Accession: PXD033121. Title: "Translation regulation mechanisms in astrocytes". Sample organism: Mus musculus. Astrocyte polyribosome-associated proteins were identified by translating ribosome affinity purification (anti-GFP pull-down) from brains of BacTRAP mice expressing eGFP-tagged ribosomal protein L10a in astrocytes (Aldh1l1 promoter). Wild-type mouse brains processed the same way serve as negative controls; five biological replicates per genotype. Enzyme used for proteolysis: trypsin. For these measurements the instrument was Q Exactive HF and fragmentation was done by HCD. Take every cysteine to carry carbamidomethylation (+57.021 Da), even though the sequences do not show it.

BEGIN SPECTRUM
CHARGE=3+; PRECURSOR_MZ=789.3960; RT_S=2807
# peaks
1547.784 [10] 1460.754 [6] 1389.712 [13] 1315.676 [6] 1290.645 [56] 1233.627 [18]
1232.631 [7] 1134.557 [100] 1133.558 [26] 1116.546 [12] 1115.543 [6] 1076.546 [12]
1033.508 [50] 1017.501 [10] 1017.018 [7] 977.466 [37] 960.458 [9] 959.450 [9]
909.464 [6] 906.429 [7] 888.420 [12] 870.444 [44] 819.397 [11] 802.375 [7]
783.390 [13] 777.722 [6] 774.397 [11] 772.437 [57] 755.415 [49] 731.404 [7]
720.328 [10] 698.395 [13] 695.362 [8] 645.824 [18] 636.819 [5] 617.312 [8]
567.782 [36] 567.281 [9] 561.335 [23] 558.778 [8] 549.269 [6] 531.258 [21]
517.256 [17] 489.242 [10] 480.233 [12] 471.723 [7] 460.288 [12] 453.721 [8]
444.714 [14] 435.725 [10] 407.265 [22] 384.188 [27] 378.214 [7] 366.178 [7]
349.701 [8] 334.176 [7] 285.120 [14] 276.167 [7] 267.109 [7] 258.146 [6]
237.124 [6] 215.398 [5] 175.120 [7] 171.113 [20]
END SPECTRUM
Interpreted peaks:
- y(2)-H2O+, 258.146
- b(9)-NH3++, 480.233
- b(10)++, 517.256
- y(4)-H2O+, 531.258
- y(4)+, 549.269
- y(9)-NH3++, 558.778
- y(9)++, 567.281
- b(11)++, 567.782
- b(12)++, 617.312
- b(13)-H2O++, 636.819
- b(13)++, 645.824
- precursor-H2O+++, 783.390
- b(17)++, 909.464
- b(9)-NH3+, 959.450
- b(9)-NH3+ isotope, 960.458
- b(10)+, 1033.508
- y(8)+, 1076.546
- y(9)-H2O+, 1115.543
- b(11)-H2O+, 1116.546
- y(9)+, 1133.558
- b(11)+, 1134.557
- y(10)+, 1232.631
- b(12)+, 1233.627
- b(13)+, 1290.645
- y(11)-H2O+, 1315.676
Peptide call: FRVLACGGDGTVGWILDCIEK
How sure: 0.45